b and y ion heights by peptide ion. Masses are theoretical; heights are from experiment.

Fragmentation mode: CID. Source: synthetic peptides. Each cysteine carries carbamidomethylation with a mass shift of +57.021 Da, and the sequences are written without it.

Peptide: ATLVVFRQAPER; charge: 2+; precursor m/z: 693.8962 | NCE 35
286.18 <9%> "b3";
304.16 <3%> "y2";
378.71 <1%> "y6++";
385.24 <19%> "b4";
401.21 <34%> "y3";
452.24 <3%> "y7++";
458.27 <1%> "b8++";
472.25 <25%> "y4";
484.31 <7%> "b5";
493.79 <2%> "b9++";
501.78 <4%> "y8++";
542.32 <2%> "b10++";
551.31 <5%> "y9++";
600.31 <41%> "y5";
607.85 <10%> "y10++";
631.38 <3%> "b6";
658.38 <3%> "y11++";
756.41 <3%> "y6";
787.48 <22%> "b7";
903.48 <4%> "y7";
915.54 <13%> "b8";
986.58 <100%> "b9";
1002.55 <4%> "y8";
1083.63 <1%> "b10";
1101.62 <3%> "y9";
1212.67 <78%> "b11";
1214.70 <2%> "y10"

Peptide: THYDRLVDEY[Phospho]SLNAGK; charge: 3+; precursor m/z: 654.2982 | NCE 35
195.11 <4%> "y4++";
204.13 <2%> "y2";
239.11 <16%> "b2";
275.17 <3%> "y3";
337.16 <3%> "b5++";
389.21 <3%> "y4";
393.70 <5%> "b6++";
402.18 <4%> "b3";
443.23 <12%> "b7++";
481.20 <2%> "y8++";
500.75 <18%> "b8++";
502.30 <6%> "y5";
517.20 <3%> "b4";
538.72 <3%> "y9++";
565.27 <7%> "b9++";
588.25 <3%> "y10++";
589.33 <6%> "y6";
644.79 <18%> "y11++";
673.31 <1%> "b5";
686.78 <4%> "b10++";
722.85 <12%> "y12++";
730.30 <4%> "b11++";
780.36 <17%> "y13++";
786.39 <5%> "b6";
832.36 <9%> "y7";
843.86 <8%> "b13++";
861.89 <100%> "y14++";
879.38 <5%> "b14++";
885.46 <5%> "b7";
907.89 <4%> "b15++";
930.42 <2%> "y15++";
961.40 <9%> "y8";
1000.48 <2%> "b8";
1076.43 <9%> "y9";
1175.50 <2%> "y10"

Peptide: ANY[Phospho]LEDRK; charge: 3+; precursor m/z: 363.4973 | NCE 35
147.11 <2%> "y1";
152.11 <26%> "y2++";
186.09 <8%> "b2";
209.62 <13%> "y3++";
274.15 <2%> "y4++";
303.21 <7%> "y2";
330.69 <60%> "y5++";
418.24 <6%> "y3";
429.12 <6%> "b3";
452.20 <86%> "y6++";
471.69 <4%> "b7++";
509.22 <100%> "y7++";
542.20 <4%> "b4";
547.28 <4%> "y4";
660.37 <1%> "y5";
671.24 <2%> "b5";
786.27 <5%> "b6"

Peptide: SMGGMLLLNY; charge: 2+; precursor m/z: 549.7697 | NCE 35
182.08 <23%> "y1";
219.08 <2%> "b2";
296.12 <35%> "y2";
333.12 <2%> "b4";
409.21 <54%> "y3";
464.16 <28%> "b5";
522.29 <100%> "y4";
577.25 <48%> "b6";
635.38 <31%> "y5";
690.33 <46%> "b7";
766.42 <4%> "y6";
803.42 <46%> "b8";
823.44 <2%> "y7";
880.46 <7%> "y8";
917.46 <34%> "b9"

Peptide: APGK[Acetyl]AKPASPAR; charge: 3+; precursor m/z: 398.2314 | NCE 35
169.10 <6%> "b2";
298.18 <4%> "b6++";
299.67 <23%> "y6++";
343.21 <6%> "y3";
346.71 <2%> "b7++";
382.23 <6%> "b8++";
425.74 <2%> "b9++";
430.24 <9%> "y4";
467.26 <6%> "b5";
484.29 <4%> "y9++";
501.28 <4%> "y5";
512.80 <100%> "y10++";
561.32 <23%> "y11++";
595.36 <9%> "b6";
598.33 <17%> "y6"

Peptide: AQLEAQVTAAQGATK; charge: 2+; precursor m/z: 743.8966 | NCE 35
248.16 <12%> "y2";
313.19 <11%> "b3";
319.20 <11%> "y3";
323.68 <7%> "y7++";
374.20 <4%> "y8++";
376.22 <51%> "y4";
442.23 <32%> "b4";
487.77 <18%> "y10++";
504.28 <43%> "y5";
513.27 <37%> "b5";
523.29 <7%> "y11++";
575.31 <78%> "y6";
641.33 <50%> "b6";
644.35 <71%> "y13++";
646.35 <100%> "y7";
708.38 <12%> "y14++";
747.40 <8%> "y8";
841.44 <39%> "b8";
846.47 <82%> "y9";
912.48 <50%> "b9";
974.53 <82%> "y10";
983.52 <47%> "b10";
1045.56 <87%> "y11";
1111.57 <50%> "b11";
1168.60 <13%> "b12";
1174.61 <62%> "y12";
1239.63 <29%> "b13";
1287.69 <46%> "y13";
1340.68 <14%> "b14"

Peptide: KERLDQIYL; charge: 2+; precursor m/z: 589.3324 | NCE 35
295.17 <19%> "y2";
385.71 <2%> "b6++";
414.25 <1%> "b3";
442.25 <20%> "b7++";
523.79 <100%> "b8++";
527.33 <4%> "b4";
536.31 <5%> "y4";
642.36 <15%> "b5";
651.33 <2%> "y5";
770.42 <7%> "b6";
883.50 <30%> "b7";
920.52 <3%> "y7";
1046.56 <5%> "b8";
1049.56 <3%> "y8"

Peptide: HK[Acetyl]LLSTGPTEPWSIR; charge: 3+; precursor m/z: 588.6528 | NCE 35
175.12 <3%> "y1";
288.20 <3%> "y2";
308.17 <3%> "b2";
311.19 <2%> "b5++";
329.69 <32%> "y5++";
375.24 <10%> "y3";
390.22 <3%> "b7++";
394.21 <2%> "y6++";
421.26 <2%> "b3";
438.75 <4%> "b8++";
444.73 <2%> "y7++";
489.27 <10%> "b9++";
493.26 <41%> "y8++";
521.77 <21%> "y9++";
534.34 <13%> "b4";
553.80 <56%> "b10++";
561.31 <7%> "y4";
572.29 <8%> "y10++";
602.32 <3%> "b11++";
615.81 <3%> "y11++";
621.37 <6%> "b5";
658.37 <100%> "y5";
672.35 <2%> "y12++";
695.36 <6%> "b12++";
722.42 <15%> "b6";
738.88 <6%> "b13++";
779.44 <35%> "b7";
787.41 <9%> "y6";
795.42 <4%> "b14++";
876.49 <1%> "b8";
888.46 <3%> "y7";
977.54 <3%> "b9";
985.51 <9%> "y8";
1042.53 <2%> "y9";
1106.58 <10%> "b10";
1143.58 <1%> "y10"

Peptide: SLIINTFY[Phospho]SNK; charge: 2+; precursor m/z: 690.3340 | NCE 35
201.12 <11%> "b2";
261.16 <5%> "y2";
314.21 <63%> "b3";
348.19 <16%> "y3";
420.17 <2%> "y6++";
427.29 <37%> "b4";
477.19 <5%> "y7++";
533.73 <21%> "y8++";
541.33 <23%> "b5";
590.28 <84%> "y9++";
591.22 <60%> "y4";
642.38 <28%> "b6";
646.82 <26%> "y10++";
738.29 <39%> "y5";
789.45 <10%> "b7";
839.33 <36%> "y6";
953.38 <100%> "y7";
1032.48 <18%> "b8";
1066.46 <82%> "y8";
1119.51 <8%> "b9";
1179.54 <22%> "y9";
1233.56 <19%> "b10"

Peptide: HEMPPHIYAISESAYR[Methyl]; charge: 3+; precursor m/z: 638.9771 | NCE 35
189.13 <3%> "y1";
212.12 <2%> "y3++";
255.64 <1%> "y4++";
267.11 <8%> "b2";
296.63 <2%> "b5++";
320.16 <1%> "y5++";
352.20 <5%> "y2";
363.67 <2%> "y6++";
365.16 <63%> "b6++";
398.15 <8%> "b3";
420.22 <2%> "y7++";
421.70 <39%> "b7++";
423.24 <7%> "y3";
495.20 <7%> "b4";
503.23 <31%> "b8++";
510.27 <17%> "y4";
537.27 <5%> "y9++";
538.75 <100%> "b9++";
592.25 <13%> "b5";
593.81 <7%> "y10++";
595.29 <42%> "b10++";
662.34 <3%> "y11++";
703.33 <13%> "b12++";
710.86 <5%> "y12++";
726.34 <57%> "y6";
729.31 <15%> "b6";
746.85 <10%> "b13++";
759.39 <17%> "y13++";
782.37 <10%> "b14++";
824.91 <34%> "y14++";
839.43 <37%> "y7";
842.40 <10%> "b7";
863.90 <9%> "b15++";
889.43 <15%> "y15++";
910.46 <30%> "y8";
1005.46 <1%> "b8";
1073.53 <40%> "y9";
1076.50 <2%> "b9";
1186.61 <6%> "y10"

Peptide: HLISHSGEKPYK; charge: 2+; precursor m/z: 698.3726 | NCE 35
251.15 <45%> "b2";
310.18 <15%> "y2";
338.18 <2%> "b6++";
364.23 <21%> "b3";
407.23 <33%> "y3";
431.21 <1%> "b8++";
451.27 <6%> "b4";
473.24 <8%> "y8++";
535.32 <36%> "y4";
573.30 <11%> "y10++";
588.33 <16%> "b5";
625.32 <35%> "b11++";
629.84 <22%> "y11++";
664.37 <1%> "y5";
675.36 <18%> "b6";
721.39 <4%> "y6";
732.38 <4%> "b7";
808.42 <18%> "y7";
861.42 <34%> "b8";
945.48 <24%> "y8";
989.52 <59%> "b9";
1032.51 <48%> "y9";
1145.59 <100%> "y10";
1258.68 <8%> "y11"

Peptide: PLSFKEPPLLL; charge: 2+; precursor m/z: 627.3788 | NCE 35
211.14 <7%> "b2";
245.19 <8%> "y2";
298.18 <4%> "b3";
358.27 <4%> "y3";
400.22 <2%> "b7++";
445.24 <4%> "b4";
448.75 <2%> "b8++";
455.32 <5%> "y4";
505.29 <21%> "b9++";
522.31 <2%> "y9++";
552.38 <35%> "y5";
561.83 <100%> "b10++";
573.34 <10%> "b5";
578.85 <7%> "y10++";
681.42 <2%> "y6";
702.38 <8%> "b6";
799.43 <5%> "b7";
809.51 <6%> "y7";
896.49 <4%> "b8";
956.58 <7%> "y8";
1009.57 <27%> "b9";
1043.61 <37%> "y9";
1122.66 <7%> "b10";
1156.70 <2%> "y10"

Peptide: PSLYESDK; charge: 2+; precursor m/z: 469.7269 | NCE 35
147.11 <4%> "y1";
185.09 <23%> "b2";
262.14 <3%> "y2";
298.18 <9%> "b3";
349.17 <22%> "y3";
461.24 <14%> "b4";
478.21 <11%> "y4";
590.28 <9%> "b5";
641.28 <71%> "y5";
677.31 <1%> "b6";
754.36 <100%> "y6";
792.34 <17%> "b7";
841.39 <88%> "y7"

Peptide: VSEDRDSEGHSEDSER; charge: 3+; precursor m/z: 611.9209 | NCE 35
175.12 <1%> "y1";
316.15 <2%> "b3";
391.19 <13%> "y3";
395.17 <4%> "b7++";
430.18 <9%> "y7++";
431.18 <3%> "b4";
458.69 <20%> "y8++";
459.69 <1%> "b8++";
488.20 <3%> "b9++";
506.22 <15%> "y4";
523.21 <2%> "y9++";
556.73 <23%> "b10++";
566.73 <16%> "y10++";
587.28 <5%> "b5";
600.25 <100%> "b11++";
624.24 <3%> "y11++";
635.26 <10%> "y5";
664.77 <4%> "b12++";
702.31 <20%> "b6";
722.30 <60%> "y6";
759.81 <5%> "y13++";
765.80 <4%> "b14++";
789.34 <4%> "b7";
824.33 <15%> "y14++";
830.32 <6%> "b15++";
859.35 <10%> "y7";
867.84 <18%> "y15++";
916.38 <2%> "y8";
918.38 <18%> "b8";
975.40 <11%> "b9"